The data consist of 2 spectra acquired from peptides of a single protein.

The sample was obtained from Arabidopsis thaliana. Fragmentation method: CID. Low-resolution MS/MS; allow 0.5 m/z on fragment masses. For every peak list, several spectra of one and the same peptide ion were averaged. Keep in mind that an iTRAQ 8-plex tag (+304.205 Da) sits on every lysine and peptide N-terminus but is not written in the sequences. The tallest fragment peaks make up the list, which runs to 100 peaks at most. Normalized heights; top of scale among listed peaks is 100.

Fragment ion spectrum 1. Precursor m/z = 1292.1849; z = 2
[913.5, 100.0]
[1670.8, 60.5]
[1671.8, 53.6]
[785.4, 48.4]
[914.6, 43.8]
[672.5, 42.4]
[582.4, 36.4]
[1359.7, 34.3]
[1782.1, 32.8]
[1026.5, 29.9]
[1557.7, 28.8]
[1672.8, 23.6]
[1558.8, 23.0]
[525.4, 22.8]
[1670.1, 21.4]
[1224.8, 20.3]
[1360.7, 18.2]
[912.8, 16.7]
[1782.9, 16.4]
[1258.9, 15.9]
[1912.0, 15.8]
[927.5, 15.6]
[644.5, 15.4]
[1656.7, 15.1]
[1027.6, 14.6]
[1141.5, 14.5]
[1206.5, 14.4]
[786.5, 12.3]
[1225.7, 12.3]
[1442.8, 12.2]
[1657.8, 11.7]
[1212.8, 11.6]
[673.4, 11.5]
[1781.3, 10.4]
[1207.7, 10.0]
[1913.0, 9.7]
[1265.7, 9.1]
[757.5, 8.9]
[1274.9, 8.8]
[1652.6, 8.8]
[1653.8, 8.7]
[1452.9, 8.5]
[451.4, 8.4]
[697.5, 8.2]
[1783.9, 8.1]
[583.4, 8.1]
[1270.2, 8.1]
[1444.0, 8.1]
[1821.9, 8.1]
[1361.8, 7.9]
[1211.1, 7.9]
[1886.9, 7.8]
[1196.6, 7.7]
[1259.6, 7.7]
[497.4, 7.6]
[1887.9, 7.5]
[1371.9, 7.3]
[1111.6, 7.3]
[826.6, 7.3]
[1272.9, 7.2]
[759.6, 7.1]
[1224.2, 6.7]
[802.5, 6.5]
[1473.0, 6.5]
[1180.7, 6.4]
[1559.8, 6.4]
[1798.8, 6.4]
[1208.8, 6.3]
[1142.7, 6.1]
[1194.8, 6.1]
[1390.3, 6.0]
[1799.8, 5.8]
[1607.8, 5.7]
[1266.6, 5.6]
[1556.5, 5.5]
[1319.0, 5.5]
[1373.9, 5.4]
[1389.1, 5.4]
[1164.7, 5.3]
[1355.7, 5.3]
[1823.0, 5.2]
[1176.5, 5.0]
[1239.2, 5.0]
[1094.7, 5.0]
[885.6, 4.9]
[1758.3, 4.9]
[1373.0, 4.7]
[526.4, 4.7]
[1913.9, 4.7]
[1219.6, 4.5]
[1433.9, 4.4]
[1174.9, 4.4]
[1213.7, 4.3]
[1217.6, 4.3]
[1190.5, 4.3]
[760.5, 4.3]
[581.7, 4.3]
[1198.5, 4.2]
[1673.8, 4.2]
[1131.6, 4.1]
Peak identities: 451.4: y1 +K | 582.4: y2 +M | 697.5: y3 +D | 826.6: y4 +E | 927.5: y5 +T | 1026.5: y6 +V | 1141.5: y7 +D | 1212.8: y8 +A | 1359.7: y9 +F | 1670.8: y12 +PTI | 1798.8: y13 +Q | 1912.0: y14 +I | 525.4: b2 +GY | 672.5: b3 +F | 785.4: b4 +I | 913.5: b5 +Q | 1111.6: b7 +PT | 1224.8: b8 +I | 1371.9: b9 +F | 1442.8: b10 +A | 1557.7: b11 +D | 1656.7: b12 +V | 1886.9: b14 +TE | 1194.8: y8-H2O | 1094.7: b7-NH3 | 497.4: a2 | 644.5: a3 | 757.5: a4 | 885.6: a5 | 526.4: b2 iso1 | 583.4: y2 iso1 | 673.4: b3 iso1 | 786.5: b4 iso1 | 914.6: b5 iso1 | 1027.6: y6 iso1 | 1142.7: y7 iso1 | 1213.7: y8 iso1 | 1225.7: b8 iso1 | 1360.7: y9 iso1 | 1373.0: b9 iso1 | 1444.0: b10 iso1 | 1558.8: b11 iso1 | 1657.8: b12 iso1 | 1671.8: y12 iso1 | 1799.8: y13 iso1 | 1887.9: b14 iso1 | 1913.0: y14 iso1
Ranked matches:
1) GYFIQPTIFADVTEDMK: very strong, 99%

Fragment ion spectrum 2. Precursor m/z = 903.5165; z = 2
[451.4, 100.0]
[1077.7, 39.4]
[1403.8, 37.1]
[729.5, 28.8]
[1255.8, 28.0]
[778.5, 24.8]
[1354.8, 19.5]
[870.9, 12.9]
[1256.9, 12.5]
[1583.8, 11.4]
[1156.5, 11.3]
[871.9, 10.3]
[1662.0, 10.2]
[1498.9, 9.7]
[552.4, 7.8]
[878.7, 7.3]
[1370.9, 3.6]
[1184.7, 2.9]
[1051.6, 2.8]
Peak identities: 451.4: y1 +K | 729.5: y3 +YD | 1156.5: y7 | 1255.8: y8 +V | 778.5: b4 | 1077.7: b7 +EGI | 1256.9: y8 iso1
Ranked matches:
1) VFVQEGIYDK: very strong, 99%

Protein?
Aldehyde dehydrogenase family 2 member C4 (ALDH2C4, Q56YU0).

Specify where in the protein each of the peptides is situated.
VFVQEGIYDK (308-317), GYFIQPTIFADVTEDMK (378-394).

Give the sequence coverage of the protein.
27 of 501 residues; coverage 5%.